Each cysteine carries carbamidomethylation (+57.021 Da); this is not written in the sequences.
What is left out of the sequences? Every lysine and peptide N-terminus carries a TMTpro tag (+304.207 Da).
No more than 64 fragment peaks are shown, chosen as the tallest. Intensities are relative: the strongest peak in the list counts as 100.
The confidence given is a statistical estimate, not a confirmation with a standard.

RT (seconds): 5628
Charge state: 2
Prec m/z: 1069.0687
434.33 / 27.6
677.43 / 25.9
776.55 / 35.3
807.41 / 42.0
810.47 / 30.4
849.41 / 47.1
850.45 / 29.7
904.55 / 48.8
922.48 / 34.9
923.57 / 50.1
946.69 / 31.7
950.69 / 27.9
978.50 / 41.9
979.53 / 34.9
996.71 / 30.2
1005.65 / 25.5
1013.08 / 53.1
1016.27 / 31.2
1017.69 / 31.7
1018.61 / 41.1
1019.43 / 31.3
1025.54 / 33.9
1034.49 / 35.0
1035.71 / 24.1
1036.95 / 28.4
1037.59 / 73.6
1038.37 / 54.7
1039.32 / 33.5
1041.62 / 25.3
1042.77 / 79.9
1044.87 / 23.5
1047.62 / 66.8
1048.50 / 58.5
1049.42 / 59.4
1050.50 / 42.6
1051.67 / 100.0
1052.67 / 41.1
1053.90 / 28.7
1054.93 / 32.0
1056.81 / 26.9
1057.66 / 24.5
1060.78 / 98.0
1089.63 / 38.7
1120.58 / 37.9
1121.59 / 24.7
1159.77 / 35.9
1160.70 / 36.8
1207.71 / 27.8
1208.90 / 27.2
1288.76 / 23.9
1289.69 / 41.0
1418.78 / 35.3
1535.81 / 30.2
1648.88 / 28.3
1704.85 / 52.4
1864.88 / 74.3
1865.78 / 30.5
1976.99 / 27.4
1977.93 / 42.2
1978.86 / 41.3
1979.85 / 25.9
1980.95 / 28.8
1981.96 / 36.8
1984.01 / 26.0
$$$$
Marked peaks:
- b7, 1049.42
- b5, 849.41
- b7 M+1, 1050.50
- b6, 978.50
- b8, 1120.58
- y11, 1159.77
- y9, 1017.69
- b5 M+1, 850.45
- b9, 1207.71
- b1, 434.33
- b8 M+1, 1121.59
- y12, 1288.76
Top hit: EGTQEEAASTLLLTDVR
Confidence: 90%
Chemical formula: C84[13C]7H154N22[15N]2O34
Calculated mass: 2136.1235 Da
Error: -0.3 ppm
Matched intensity: 17%
Cleavages seen: 6 of 16
Protein: GH3 domain containing (Ghdc, D3ZX06)
Position in protein: 326-342
Observed mass: 2136.123 Da

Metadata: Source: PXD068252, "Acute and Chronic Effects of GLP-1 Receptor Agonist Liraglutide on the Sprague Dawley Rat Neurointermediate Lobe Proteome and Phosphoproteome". The sample originates from Rattus norvegicus. Enzymatic digestion was performed using trypsin. Acquisition: CID on Orbitrap Fusion Lumos. Fragment tolerance: 0.5 m/z.